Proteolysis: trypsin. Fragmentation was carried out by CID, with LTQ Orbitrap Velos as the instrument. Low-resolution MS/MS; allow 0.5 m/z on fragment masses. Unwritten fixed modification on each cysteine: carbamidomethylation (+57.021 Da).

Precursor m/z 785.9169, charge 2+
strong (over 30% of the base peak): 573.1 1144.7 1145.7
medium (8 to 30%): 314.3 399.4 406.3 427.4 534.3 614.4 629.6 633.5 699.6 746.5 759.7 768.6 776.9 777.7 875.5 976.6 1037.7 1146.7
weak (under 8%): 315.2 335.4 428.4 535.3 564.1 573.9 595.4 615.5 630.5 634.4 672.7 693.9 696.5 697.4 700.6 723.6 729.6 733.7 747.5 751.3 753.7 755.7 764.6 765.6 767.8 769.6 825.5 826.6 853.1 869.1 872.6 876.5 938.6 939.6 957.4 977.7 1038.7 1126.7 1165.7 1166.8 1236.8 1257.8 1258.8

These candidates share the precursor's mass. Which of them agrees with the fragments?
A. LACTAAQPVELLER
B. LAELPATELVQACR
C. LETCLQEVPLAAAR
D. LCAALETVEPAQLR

LAELPATELVQACR, choice B. Count of matched b and y ions: 3 for A, 22 for B, 5 for C and 3 for D.

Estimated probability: 0.99
Peak annotations:
- y10, 1144.7
- y10 isotope, 1145.7
- y10++, 573.1
- y4, 534.3
- b4, 427.4
- y11++, 629.6
- parent-H2O++, 776.9
- y5, 633.5
- b10, 1037.7
- b3, 314.3
- y3, 406.3
- y7, 875.5
- y6, 746.5
- y8, 976.6
- a4, 399.4
- b9, 938.6
- b4 isotope, 428.4
- b8, 825.5
- b7, 696.5
- y7 isotope, 876.5
- y4 isotope, 535.3
- b11, 1165.7
- y5 isotope, 634.4
- y8 isotope, 977.7
- b10 isotope, 1038.7
- b9 isotope, 939.6
- y11, 1257.8
- b6, 595.4
- b8 isotope, 826.6
- y2, 335.4
- y11 isotope, 1258.8
- b11 isotope, 1166.8
- y10-H2O, 1126.7
- b7 isotope, 697.4
- b12, 1236.8